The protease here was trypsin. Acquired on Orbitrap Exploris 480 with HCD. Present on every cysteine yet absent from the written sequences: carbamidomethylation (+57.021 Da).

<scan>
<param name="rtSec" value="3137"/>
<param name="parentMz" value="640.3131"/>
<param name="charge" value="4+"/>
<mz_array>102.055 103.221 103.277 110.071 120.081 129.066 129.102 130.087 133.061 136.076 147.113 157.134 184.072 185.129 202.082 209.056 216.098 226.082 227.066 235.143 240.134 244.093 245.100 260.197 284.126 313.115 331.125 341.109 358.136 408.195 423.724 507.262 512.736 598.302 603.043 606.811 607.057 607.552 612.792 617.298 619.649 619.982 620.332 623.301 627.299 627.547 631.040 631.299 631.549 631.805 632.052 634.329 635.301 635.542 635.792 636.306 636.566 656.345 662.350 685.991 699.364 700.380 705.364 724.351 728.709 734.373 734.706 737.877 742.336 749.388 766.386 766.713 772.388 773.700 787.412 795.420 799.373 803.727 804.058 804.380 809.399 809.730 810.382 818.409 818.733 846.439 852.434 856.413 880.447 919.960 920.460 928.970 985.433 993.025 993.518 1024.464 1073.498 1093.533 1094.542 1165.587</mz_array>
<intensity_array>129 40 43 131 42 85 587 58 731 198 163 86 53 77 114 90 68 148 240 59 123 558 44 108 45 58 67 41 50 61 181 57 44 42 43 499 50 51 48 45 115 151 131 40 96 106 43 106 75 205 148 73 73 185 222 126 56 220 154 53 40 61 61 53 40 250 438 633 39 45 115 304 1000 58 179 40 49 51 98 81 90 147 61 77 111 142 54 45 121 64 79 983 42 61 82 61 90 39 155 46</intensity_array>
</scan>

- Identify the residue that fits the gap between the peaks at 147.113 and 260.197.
  Observed 113.084, residue mass 113.084, matched to leucine or isoleucine (L/I).

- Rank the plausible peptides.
  DQNSEKPGEVYVPRDENFGHLK, secure

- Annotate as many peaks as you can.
  immonium E 102.055; immonium H 110.071; immonium F 120.081; y1-H2O 129.102; y1-NH3 130.087; immonium Y 136.076; y1 147.113; int. NS-H2O 184.072; int. NS 202.082; a2 216.098; b2-H2O 226.082; b2-NH3 227.066; b2 244.093; y2 260.197; int. PGE 284.126; int. NSE-H2O 313.115; int. NSE 331.125; b3-NH3 341.109; b3 358.136; y10-NH3 2+ 598.302; y10 2+ 606.811; y16 3+ 619.649; y16 3+ iso1 619.982; y11 2+ 656.345; y17 3+ 662.350; y18 3+ 705.364; y19 3+ 734.373; y19 3+ iso1 734.706; y12 2+ 737.877; y20 3+ 772.388; y13 2+ 787.412; y15 2+ 880.447; y16-H2O 2+ 919.960; y16-NH3 2+ 920.460; y16 2+ 928.970; b9 985.433; y17 2+ 993.025; y17 2+ iso1 993.518

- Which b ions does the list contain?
  b2, b3 and b9.

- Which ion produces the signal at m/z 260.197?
  Peak m/z 260.197 -> y2: the last 2 residues (LK), charge 1+.

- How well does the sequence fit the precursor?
  The computed m/z is 640.3122; the error is therefore +1.4 ppm.

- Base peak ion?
  At m/z 772.388 the ion is y20 3+, which denotes the last 20 residues (NSEKPGEVYVPRDENFGHLK), charge 3+.